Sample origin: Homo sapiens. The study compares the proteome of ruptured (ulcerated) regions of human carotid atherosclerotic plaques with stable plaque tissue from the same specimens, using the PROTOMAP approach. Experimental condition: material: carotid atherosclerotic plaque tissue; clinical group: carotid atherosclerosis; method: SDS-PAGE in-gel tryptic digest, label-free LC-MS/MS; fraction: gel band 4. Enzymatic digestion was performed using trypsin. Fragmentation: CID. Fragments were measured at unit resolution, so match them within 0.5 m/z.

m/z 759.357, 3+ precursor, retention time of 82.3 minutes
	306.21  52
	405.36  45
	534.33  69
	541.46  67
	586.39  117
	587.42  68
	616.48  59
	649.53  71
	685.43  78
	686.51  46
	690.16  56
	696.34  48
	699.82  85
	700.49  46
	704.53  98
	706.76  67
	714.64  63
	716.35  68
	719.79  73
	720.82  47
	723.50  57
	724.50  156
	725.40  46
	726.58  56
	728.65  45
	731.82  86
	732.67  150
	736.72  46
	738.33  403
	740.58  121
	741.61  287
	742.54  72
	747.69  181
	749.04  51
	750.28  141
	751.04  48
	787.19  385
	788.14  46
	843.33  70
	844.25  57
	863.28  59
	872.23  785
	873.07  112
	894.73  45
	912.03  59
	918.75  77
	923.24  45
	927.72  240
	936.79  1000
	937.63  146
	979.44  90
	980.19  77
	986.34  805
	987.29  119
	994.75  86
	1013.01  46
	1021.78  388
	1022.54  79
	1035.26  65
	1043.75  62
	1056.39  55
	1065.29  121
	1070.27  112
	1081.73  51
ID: M(ox)SAVEGIC(pam)TSESPVIDHQGTK
Assignment confidence: very likely, 90%
Other candidates: none close
Monoisotopic mass: 2275.0460 Da
Intensity explained: 53%
Organism: Homo sapiens
Observed mass: 2275.049 Da
Stretches of unproven order: G6-I7, S10-E11, P13-I15, D16-K21
Fragment assignments:
	306.21  52 b3
	405.36  45 b4
	534.33  69 b5
	541.46  67 y10 2+
	586.39  117 n/a
	587.42  68 n/a
	616.48  59 n/a
	649.53  71 y12 2+
	685.43  78 y6
	686.51  46 n/a
	690.16  56 n/a
	696.34  48 n/a
	699.82  85 y13 2+
	700.49  46 n/a
	704.53  98 b7
	706.76  67 n/a
	714.64  63 n/a
	716.35  68 n/a
	719.79  73 n/a
	720.82  47 n/a
	723.50  57 n/a
	724.50  156 n/a
	725.40  46 n/a
	726.58  56 n/a
	728.65  45 n/a
	731.82  86 n/a
	732.67  150 n/a
	736.72  46 n/a
	738.33  403 n/a
	740.58  121 n/a
	741.61  287 n/a
	742.54  72 n/a
	747.69  181 n/a
	749.04  51 n/a
	750.28  141 n/a
	751.04  48 n/a
	787.19  385 y14 2+
	788.14  46 n/a
	843.33  70 n/a
	844.25  57 n/a
	863.28  59 n/a
	872.23  785 y16 2+
	873.07  112 n/a
	894.73  45 n/a
	912.03  59 n/a
	918.75  77 n/a
	923.24  45 n/a
	927.72  240 y17-H2O 2+
	936.79  1000 y17 2+
	937.63  146 n/a
	979.44  90 b9
	980.19  77 n/a
	986.34  805 y18 2+
	987.29  119 n/a
	994.75  86 y9
	1013.01  46 n/a
	1021.78  388 y19 2+
	1022.54  79 n/a
	1035.26  65 n/a
	1043.75  62 n/a
	1056.39  55 n/a
	1065.29  121 y20 2+
	1070.27  112 n/a
	1081.73  51 y10